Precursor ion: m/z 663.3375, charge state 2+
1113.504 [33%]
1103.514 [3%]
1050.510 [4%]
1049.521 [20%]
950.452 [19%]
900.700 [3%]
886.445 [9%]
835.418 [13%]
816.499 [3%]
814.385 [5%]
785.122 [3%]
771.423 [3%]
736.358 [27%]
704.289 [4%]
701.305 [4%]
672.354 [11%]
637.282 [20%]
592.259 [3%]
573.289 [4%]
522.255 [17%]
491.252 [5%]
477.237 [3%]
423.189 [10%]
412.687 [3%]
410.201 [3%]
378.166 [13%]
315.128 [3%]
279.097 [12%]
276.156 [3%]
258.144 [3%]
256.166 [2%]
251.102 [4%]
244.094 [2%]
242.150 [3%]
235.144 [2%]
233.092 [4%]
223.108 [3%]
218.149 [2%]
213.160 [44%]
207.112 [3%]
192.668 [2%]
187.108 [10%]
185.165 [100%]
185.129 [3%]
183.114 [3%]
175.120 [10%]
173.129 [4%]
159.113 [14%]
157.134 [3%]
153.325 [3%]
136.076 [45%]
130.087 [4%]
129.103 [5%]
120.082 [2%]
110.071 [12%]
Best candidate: IVYDVVDVM(ox)EK [99%]
PTMs: oxidation on M9
Molecular formula: C59H96N12O20S
Mass error: +1.5 ppm
Share of listed intensity explained: 73%
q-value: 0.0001
Precursor neutral mass: 1324.660 Da
Residues whose order the peaks leave open: I1-V2, E10-K11
Assigned peaks: 129.103 (y1-H2O), 130.087 (y1-NH3), 136.076 (imm(Y)), 185.165 (a2), 213.160 (b2), 251.102 (YD-CO internal), 258.144 (y2-H2O), 276.156 (y2), 279.097 (YD internal), 378.166 (VYD internal), 423.189 (y3), 491.252 (b4), 522.255 (y4), 573.289 (y5-CH4SO), 637.282 (y5), 672.354 (y6-CH4SO), 736.358 (y6), 771.423 (y7-CH4SO), 835.418 (y7), 886.445 (y8-CH4SO), 950.452 (y8), 1050.510 (b9), 1113.504 (y9)

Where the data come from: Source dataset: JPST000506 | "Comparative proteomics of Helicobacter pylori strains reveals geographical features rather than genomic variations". The protease here was trypsin.